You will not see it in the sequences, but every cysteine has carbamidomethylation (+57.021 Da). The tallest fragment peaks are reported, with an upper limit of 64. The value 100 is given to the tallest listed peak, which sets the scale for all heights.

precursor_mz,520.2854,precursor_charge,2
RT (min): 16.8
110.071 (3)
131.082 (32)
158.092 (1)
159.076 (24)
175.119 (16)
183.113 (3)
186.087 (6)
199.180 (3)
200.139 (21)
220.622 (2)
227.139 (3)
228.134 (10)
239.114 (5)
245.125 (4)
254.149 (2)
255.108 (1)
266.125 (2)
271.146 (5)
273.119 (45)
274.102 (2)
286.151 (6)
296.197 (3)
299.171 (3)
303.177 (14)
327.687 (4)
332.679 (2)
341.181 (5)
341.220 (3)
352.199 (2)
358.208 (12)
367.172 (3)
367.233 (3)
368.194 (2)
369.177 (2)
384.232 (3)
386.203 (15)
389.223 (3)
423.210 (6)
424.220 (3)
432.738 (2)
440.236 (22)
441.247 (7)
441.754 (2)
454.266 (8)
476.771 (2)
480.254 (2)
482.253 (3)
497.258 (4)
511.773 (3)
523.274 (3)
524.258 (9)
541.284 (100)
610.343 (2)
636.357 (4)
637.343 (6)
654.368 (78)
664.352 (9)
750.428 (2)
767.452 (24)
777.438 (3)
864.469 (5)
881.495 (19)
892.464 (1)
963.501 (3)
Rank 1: SANLITHQR
How sure: 99%
Calculated monoisotopic mass: 1038.5570 Da; Bond coverage: 8 of 8; Stretches of unproven order: none
Identified fragments:
110.071 (3) H immonium
131.082 (32) a2+
158.092 (1) y1-NH3+
159.076 (24) b2+
175.119 (16) y1+
183.113 (3) ?
186.087 (6) int(AN)
199.180 (3) ?
200.139 (21) int(NL-CO)
220.622 (2) ?
227.139 (3) ?
228.134 (10) int(NL)
239.114 (5) int(TH)
245.125 (4) a3+
254.149 (2) ?
255.108 (1) b3-H2O+
266.125 (2) int(HQ)
271.146 (5) y4++
273.119 (45) b3+
274.102 (2) ?
286.151 (6) y2-NH3+
296.197 (3) ?
299.171 (3) int(ANL)
303.177 (14) y2+
327.687 (4) y5++
332.679 (2) ?
341.181 (5) ?
341.220 (3) int(NLI)
352.199 (2) int(ITH)
358.208 (12) a4+
367.172 (3) int(THQ)
367.233 (3) ?
368.194 (2) b4-H2O+
369.177 (2) b4-NH3+
384.232 (3) y6++
386.203 (15) b4+
389.223 (3) ?
423.210 (6) y3-NH3+
424.220 (3) b8-H2O++
432.738 (2) y7-NH3++
440.236 (22) y3+
441.247 (7) y7++
441.754 (2) ?
454.266 (8) ?
476.771 (2) y8++
480.254 (2) int(ITHQ)
482.253 (3) ?
497.258 (4) ?
511.773 (3) precursor-NH3++
523.274 (3) y4-H2O+
524.258 (9) y4-NH3+
541.284 (100) y4+
610.343 (2) ?
636.357 (4) y5-H2O+
637.343 (6) y5-NH3+
654.368 (78) y5+
664.352 (9) ?
750.428 (2) y6-NH3+
767.452 (24) y6+
777.438 (3) ?
864.469 (5) y7-NH3+
881.495 (19) y7+
892.464 (1) ?
963.501 (3) ?

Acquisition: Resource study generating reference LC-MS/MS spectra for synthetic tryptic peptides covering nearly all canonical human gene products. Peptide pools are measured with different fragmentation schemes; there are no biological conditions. Conditions of this sample: run type: standard. Ion dissociation was performed by HCD. These are synthetic peptides, not a digest.